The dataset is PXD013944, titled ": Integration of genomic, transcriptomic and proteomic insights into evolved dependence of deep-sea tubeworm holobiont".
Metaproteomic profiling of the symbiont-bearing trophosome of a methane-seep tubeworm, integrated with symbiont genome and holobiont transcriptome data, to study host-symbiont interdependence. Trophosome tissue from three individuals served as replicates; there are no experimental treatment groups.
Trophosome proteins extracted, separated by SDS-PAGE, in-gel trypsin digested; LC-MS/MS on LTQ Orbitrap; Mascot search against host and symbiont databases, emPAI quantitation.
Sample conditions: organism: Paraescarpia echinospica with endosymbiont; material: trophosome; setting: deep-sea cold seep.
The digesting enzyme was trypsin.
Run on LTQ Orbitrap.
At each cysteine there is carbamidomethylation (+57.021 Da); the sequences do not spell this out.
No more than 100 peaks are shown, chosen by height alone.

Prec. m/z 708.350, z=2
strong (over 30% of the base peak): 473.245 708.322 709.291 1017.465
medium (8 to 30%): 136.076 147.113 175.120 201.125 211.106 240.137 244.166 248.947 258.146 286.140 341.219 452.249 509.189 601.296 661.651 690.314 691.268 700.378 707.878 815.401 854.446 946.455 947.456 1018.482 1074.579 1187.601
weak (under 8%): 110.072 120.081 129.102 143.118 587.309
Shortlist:
#1 EVGIAMDQVPSNR (0.99)
Intensity explained: 44%; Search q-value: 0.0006; Observed mass: 1414.685 Da; Order taken from the database: E1-V2, Q8-V9, P10-N12
What each peak is: [(175.120, "y1"), (201.125, "a2"), (211.106, "b2-H2O"), (258.146, "a3"), (286.140, "b3"), (341.219, "int. VGIA"), (452.249, "b5-H2O"), (473.245, "y4"), (601.296, "b6"), (700.378, "y6"), (815.401, "y7"), (946.455, "y8"), (947.456, "y8 isotope"), (1017.465, "y9"), (1187.601, "y11")]